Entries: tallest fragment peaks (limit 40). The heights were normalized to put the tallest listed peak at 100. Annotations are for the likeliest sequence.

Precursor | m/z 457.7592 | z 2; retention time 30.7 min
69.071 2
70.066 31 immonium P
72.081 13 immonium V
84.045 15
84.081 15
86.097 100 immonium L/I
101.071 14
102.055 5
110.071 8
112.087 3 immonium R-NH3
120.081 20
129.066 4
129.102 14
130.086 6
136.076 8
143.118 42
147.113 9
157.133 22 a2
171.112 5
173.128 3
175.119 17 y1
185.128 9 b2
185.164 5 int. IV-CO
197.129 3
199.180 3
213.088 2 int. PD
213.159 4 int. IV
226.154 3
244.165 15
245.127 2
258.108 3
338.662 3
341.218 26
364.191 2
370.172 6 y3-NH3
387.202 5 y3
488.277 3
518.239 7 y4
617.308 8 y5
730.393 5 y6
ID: AIIVMPDR
Match probability: 98%
Competing matches: none
Modified residues: none | Error: -1.8 ppm | Backbone bonds with an ion: 5 of 7 | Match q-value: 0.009 | Order taken from the database: A1-I2, P6-D7

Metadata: Proteolysis: trypsin. The peptide ions were fragmented by HCD.